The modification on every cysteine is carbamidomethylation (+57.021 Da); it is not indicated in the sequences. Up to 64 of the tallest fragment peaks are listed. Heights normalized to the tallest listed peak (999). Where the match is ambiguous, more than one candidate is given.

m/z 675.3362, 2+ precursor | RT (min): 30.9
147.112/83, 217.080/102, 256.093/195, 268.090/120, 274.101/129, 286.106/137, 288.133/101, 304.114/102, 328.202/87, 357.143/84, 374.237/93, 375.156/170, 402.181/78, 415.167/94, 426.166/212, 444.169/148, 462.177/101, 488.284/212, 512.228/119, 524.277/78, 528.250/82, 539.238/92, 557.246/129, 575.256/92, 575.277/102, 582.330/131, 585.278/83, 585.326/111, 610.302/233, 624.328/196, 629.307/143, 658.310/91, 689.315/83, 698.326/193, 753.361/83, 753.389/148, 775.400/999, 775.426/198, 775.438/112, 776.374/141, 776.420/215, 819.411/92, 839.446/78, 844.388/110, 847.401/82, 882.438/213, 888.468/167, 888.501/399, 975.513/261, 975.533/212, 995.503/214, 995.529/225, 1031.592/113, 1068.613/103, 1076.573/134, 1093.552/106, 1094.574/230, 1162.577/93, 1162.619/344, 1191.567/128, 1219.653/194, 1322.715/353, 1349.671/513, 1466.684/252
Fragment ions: 147.112 is y1+, 374.237 is y3+, 488.284 is y4+, 775.400 is y6+, 888.501 is y7+, 975.533 is y8+, 1076.573 is y9+, 274.101 is b3+, 375.156 is b4+, 462.177 is b5+, 575.277 is b6+, 256.093 is b3-H2O+, 357.143 is b4-H2O+, 444.169 is b5-H2O+, 557.246 is b6-H2O+, 658.310 is b7-H2O+, 844.388 is b8-H2O+, 1349.671 is prec+, 304.114 is internal-SDT
Ranked matches:
#1 ASDTSITWNNLK (99%)
Calculated mass: 1348.6623 Da; Precursor error: -3.3 ppm; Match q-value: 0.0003; Precursor neutral mass: 1348.658 Da; Stretches of unproven order: A1-D3, T7-W8, N10-L11

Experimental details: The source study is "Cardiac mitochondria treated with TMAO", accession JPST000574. Origin (species): Mus musculus. Sample conditions: run type: fraction series; material: cardiac mitochondria; extract: SDS-PAGE in-gel tryptic digest. enzyme=trypsin. Data acquired on TripleTOF 5600.